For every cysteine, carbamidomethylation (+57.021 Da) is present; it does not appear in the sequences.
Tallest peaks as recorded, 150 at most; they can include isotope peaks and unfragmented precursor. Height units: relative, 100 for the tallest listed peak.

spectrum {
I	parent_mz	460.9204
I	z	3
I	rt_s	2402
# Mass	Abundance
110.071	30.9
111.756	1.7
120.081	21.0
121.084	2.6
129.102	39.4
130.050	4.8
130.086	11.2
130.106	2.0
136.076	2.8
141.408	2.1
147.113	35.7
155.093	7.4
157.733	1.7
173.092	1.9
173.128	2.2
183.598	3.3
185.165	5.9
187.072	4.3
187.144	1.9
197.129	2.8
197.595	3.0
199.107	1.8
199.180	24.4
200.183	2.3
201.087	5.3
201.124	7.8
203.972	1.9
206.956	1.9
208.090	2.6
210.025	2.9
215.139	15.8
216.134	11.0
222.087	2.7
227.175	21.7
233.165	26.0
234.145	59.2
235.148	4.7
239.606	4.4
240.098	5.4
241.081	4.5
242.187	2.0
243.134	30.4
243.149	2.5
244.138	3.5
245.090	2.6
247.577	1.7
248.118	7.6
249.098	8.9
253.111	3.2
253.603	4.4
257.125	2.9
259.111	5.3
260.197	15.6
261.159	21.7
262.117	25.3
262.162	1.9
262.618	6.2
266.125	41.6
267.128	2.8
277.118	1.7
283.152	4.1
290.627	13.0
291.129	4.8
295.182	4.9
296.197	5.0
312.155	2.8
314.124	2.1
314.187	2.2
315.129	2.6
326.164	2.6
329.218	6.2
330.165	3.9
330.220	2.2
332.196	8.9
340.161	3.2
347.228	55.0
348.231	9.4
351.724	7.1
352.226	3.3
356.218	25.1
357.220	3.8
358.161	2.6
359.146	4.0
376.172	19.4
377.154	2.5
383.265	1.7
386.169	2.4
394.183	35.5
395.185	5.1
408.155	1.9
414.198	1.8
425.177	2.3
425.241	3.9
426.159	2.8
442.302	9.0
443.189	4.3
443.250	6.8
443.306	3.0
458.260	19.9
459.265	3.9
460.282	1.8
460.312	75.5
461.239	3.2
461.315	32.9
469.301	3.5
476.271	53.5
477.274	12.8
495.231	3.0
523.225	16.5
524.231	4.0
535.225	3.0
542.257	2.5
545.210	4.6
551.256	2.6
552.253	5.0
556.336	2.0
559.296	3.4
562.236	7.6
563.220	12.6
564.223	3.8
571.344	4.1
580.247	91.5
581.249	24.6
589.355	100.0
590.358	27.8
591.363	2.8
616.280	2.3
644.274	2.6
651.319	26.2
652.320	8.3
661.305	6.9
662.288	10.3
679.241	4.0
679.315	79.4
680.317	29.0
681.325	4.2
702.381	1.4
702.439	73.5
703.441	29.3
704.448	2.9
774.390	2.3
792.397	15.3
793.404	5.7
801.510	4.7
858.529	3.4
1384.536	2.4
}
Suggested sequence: HQQEGVILELSK
Match confidence: high
PTMs: none | Elemental formula: C60H101N17O20 | Error: -1.1 ppm | Intensity explained: 78% | Bond coverage: 10 of 11 | Organism: Glycine max | Precursor neutral mass: 1379.739 Da
Fragment annotation: imm. H = 110.071, y1-H2O = 129.102, y1-NH3 = 130.086, y1-H2O 13C = 130.106, y1 = 147.113, int. LS-CO = 173.128, int. EG = 187.072, b3++ = 197.595, int. IL-CO = 199.180, int. IL-CO 13C = 200.183, int. LS = 201.124, int. LE-CO = 215.139, y2-H2O = 216.134, int. IL = 227.175, y2 = 234.145, y2 13C = 235.148, int. LE = 243.134, int. LE 13C = 244.138, b2-NH3 = 249.098, b4-H2O++ = 253.111, b4-NH3++ = 253.603, int. QQ = 257.125, b4++ = 262.117, b4++ 13C = 262.618, b2 = 266.125, b2 13C = 267.128, b5++ = 290.627, b5++ 13C = 291.129, y5++ = 295.182, int. ELS-H2O = 312.155, int. QEG = 315.129, y3-H2O = 329.218, int. ELS = 330.165, y3-H2O 13C = 330.220, b6++ = 340.161, y3 = 347.228, y3 13C = 348.231, y6++ = 351.724, y6++ 13C = 352.226, int. ILE = 356.218, int. ILE 13C = 357.220, b3-H2O = 376.172, b3-NH3 = 377.154, int. GVIL = 383.265, int. QQE = 386.169, b3 = 394.183, b3 13C = 395.185, int. QEGV = 414.198, int. QQEG = 443.189, int. LELS = 443.250, y4-H2O = 458.260, y4-H2O 13C = 459.265, int. ILEL = 469.301, y4 = 476.271, y4 13C = 477.274, a4 = 495.231, b4 = 523.225, b4 13C = 524.231, a5 = 552.253, b5-H2O = 562.236, b5-NH3 = 563.220, b5-NH3 13C = 564.223, y5-H2O = 571.344, b5 = 580.247, b5 13C = 581.249, y5 = 589.355, y5 13C = 590.358, y5 13C2 = 591.363, a6 = 651.319, a6 13C = 652.320, b6-H2O = 661.305, b6-NH3 = 662.288, b6 = 679.315, b6 13C = 680.317, b6 13C2 = 681.325, y6 = 702.439, y6 13C = 703.441, y6 13C2 = 704.448, b7-H2O = 774.390, b7 = 792.397, b7 13C = 793.404, y7 = 801.510, y8 = 858.529

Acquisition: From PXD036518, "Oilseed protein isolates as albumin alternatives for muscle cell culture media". Proteolytic enzyme: trypsin. The spectra come from Orbitrap Exploris 480, and fragmentation was by HCD.